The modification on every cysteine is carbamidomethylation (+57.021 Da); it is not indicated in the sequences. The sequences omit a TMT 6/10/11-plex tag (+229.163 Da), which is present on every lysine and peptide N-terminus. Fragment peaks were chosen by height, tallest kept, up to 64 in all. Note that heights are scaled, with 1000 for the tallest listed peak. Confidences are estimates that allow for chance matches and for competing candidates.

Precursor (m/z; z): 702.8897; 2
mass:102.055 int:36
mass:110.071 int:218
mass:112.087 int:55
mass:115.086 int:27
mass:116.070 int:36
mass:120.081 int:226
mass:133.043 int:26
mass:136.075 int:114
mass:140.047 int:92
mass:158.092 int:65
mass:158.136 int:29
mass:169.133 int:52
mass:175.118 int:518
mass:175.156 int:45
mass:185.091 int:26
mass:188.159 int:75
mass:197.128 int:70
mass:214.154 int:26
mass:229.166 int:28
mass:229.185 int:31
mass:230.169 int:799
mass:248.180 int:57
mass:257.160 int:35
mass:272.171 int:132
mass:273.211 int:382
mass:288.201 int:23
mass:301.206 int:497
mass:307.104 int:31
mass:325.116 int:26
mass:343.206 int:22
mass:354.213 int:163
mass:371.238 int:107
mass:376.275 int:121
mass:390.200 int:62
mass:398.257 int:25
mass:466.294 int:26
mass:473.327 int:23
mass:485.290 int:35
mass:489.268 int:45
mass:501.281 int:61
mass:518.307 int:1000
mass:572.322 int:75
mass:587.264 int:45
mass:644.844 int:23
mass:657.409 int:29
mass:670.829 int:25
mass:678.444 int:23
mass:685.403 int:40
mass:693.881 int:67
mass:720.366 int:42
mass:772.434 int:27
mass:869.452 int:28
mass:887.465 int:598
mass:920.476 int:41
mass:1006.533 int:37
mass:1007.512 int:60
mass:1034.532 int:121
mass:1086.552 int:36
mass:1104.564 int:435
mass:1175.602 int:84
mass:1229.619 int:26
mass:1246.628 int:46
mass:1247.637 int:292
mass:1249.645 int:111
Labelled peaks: y1 +R at 175.12, y3 +PV at 371.24, y4 +F at 518.31, y6 +SD at 720.37, y8 +SL at 920.48, y9 +S at 1007.51, y10 +P at 1104.56, b1 +A at 301.21, b2 +P at 398.26, b3 +S at 485.29, b4 +S at 572.32, b5 +L at 685.40, b6 +S at 772.43, b7 +D at 887.47, b8 +F at 1034.53, y1-17 at 158.09, y2-17 at 257.16, y3-17 at 354.21, y4-17 at 501.28, y10-18 at 1086.55, b7-18 at 869.45, a1 at 273.21, a5 at 657.41, a8 at 1006.53, precursor-18^2+ at 693.88, int(PV-28) at 169.13, int(PS) at 185.09, int(PV) at 197.13, int(PSSLSD) at 587.26, R-17 immonium at 112.09, F immonium at 120.08, cleaved tag at 230.17
What it could be:
1) APSSLSDFPVR | 99%
Modified residues: only the fixed ones | Calculated monoisotopic mass: 1403.7612 Da | Mass error: +2.6 ppm | Explained intensity: 75% | Protein: Protein LEG1 homolog (NEMVEDRAFT_v1g163730, A7RX68) | Residues: 24-34 | Species: Nematostella vectensis | Measured neutral mass: 1403.765 Da | Order not shown by the fragments: P9-V10

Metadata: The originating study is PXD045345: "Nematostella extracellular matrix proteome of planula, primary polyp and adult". This one is from Nematostella vectensis. Experimental condition: material: decellularized mesoglea (extracellular matrix). Enzymatic digestion was performed using trypsin. The instrument used was Q Exactive.